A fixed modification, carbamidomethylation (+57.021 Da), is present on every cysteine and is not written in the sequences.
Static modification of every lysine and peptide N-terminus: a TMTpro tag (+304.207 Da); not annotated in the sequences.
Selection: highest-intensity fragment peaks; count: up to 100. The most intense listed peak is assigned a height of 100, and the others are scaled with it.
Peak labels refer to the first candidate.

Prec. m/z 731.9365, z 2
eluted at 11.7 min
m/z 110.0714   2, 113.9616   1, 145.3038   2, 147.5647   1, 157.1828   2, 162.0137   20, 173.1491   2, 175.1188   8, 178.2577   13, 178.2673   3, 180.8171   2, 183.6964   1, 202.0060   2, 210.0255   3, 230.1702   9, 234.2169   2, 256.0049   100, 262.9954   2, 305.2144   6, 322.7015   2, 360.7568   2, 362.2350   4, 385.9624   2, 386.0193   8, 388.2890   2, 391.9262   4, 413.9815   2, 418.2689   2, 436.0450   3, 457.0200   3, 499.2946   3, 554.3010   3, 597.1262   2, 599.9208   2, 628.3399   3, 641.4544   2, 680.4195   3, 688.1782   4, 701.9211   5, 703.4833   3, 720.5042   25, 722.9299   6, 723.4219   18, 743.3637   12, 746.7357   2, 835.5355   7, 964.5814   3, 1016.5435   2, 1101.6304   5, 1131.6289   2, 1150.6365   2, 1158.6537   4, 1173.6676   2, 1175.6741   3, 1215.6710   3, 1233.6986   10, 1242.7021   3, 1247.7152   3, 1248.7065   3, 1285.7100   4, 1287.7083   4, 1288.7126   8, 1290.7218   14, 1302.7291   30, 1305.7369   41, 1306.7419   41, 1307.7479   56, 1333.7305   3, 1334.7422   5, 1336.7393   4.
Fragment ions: [(175.12, "y1"), (720.50, "y3"), (835.54, "y4"), (418.27, "y4^2"), (964.58, "y5"), (1101.63, "y6"), (362.24, "b1"), (499.29, "b2"), (628.34, "b3"), (743.36, "b4"), (1175.67, "b5"), (703.48, "y3-17"), (722.93, "p-18^2"), (723.42, "p-17^2"), (110.07, "imm. H"), (305.21, "cleaved tag")]
Likeliest peptide: GHEDKIR 99%
Theoretical neutral mass: 1461.8549 Da | Error: +2.4 ppm | Bond coverage: 6 of 6 | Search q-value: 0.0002 | Organism: Mus musculus | Order not fixed by the main ion series: none

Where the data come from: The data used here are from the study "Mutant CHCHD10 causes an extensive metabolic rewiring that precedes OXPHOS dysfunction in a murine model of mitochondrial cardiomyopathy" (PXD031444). Organism: Mus musculus. Protease used: trypsin. Fragment spectra were generated by HCD and measured on Orbitrap Fusion Lumos.